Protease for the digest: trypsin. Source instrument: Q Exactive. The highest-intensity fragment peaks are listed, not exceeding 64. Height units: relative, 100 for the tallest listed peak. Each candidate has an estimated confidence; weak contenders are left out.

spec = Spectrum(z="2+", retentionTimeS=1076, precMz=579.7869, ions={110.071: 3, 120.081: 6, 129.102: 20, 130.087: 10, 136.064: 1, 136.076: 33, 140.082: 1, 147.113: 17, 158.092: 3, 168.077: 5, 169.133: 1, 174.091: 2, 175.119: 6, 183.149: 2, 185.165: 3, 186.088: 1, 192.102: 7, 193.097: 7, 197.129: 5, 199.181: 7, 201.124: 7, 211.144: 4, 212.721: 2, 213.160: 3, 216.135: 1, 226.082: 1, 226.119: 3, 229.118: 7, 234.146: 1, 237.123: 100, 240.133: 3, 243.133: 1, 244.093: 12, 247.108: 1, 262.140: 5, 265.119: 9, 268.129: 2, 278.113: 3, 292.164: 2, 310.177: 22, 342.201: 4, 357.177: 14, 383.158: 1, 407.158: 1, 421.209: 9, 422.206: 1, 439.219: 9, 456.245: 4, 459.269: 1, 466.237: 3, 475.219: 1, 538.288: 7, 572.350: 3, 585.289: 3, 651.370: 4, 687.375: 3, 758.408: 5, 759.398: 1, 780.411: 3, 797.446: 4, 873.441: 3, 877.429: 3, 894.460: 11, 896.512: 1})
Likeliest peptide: TYNELVEYK (99%)
Molecular formula: C53H79N11O18; Precursor error: -1.0 ppm; Share of listed intensity explained: 75%; Bond coverage: 7 of 8; Observed mass: 1157.559 Da
Peak annotations: y1-H2O at 129.102, y1-NH3 at 130.087, Y immonium at 136.076, y1 at 147.113, internal LV-CO at 185.165, internal VE-CO at 201.124, internal LV at 213.160, internal NE-H2O at 226.082, internal VE at 229.118, a2 at 237.123, internal EL at 243.133, internal NE at 244.093, b2-H2O at 247.108, b2 at 265.119, internal YN at 278.113, y2-H2O at 292.164, y2 at 310.177, internal ELV at 342.201, internal NEL at 357.177, internal YNE at 407.158, y3-H2O at 421.209, y3 at 439.219, internal NELV at 456.245, y4 at 538.288, y5 at 651.370, y6 at 780.411, y7-NH3 at 877.429, y7 at 894.460